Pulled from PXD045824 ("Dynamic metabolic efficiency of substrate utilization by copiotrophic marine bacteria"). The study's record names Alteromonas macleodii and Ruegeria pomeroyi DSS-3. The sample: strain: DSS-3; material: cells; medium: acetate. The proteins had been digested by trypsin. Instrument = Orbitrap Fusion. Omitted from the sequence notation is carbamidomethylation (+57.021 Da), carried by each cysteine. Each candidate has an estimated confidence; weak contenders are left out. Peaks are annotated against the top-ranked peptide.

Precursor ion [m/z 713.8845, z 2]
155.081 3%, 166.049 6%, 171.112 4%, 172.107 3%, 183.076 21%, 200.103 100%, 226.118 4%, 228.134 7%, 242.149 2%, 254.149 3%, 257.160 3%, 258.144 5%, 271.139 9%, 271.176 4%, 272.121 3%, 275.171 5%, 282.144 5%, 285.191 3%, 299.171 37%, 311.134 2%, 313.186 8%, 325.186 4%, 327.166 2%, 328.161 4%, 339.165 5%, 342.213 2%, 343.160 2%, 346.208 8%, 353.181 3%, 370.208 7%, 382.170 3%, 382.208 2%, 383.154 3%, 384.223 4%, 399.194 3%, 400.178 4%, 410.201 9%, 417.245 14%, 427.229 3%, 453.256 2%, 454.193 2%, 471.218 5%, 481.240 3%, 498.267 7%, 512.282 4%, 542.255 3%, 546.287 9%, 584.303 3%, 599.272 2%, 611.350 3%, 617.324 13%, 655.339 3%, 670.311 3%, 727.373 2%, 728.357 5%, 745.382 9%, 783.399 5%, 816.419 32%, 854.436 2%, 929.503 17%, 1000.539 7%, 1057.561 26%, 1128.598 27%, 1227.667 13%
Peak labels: 275.17 y2; 346.21 y3; 417.25 y4; 546.29 y5; 617.32 y6; 745.38 y7; 816.42 y8; 929.50 y9; 1000.54 y10; 1057.56 y11; 1128.60 y12; 1227.67 y13; 200.10 b2; 299.17 b3; 370.21 b4; 427.23 b5; 498.27 b6; 611.35 b7; 257.16 y2-H2O; 258.14 y2-NH3; 727.37 y7-H2O; 728.36 y7-NH3; 183.08 b2-NH3; 282.14 b3-NH3; 353.18 b4-NH3; 410.20 b5-NH3; 481.24 b6-NH3; 172.11 a2; 271.18 a3; 342.21 a4; 171.11 VA internal; 228.13 QV internal; 242.15 GAI internal; 271.14 AQA internal; 272.12 AEA internal; 313.19 IAQ internal; 343.16 AEAA internal; 384.22 AIAQ internal; 400.18 AQAE internal
Sequence: AQVAGAIAQAEAAQK
Conf.: 99%
Chemical formula: C60H103N19O21; Theoretical neutral mass: 1425.7576 Da; Error: -2.2 ppm; Explained intensity: 85%; Bond coverage: 12 of 14; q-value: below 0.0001; Protein: Succinate-semialdehyde dehydrogenase (gabD-2, Q5LN84); Location: 68-82; Residues the ladder does not order: A1-Q2, Q14-K15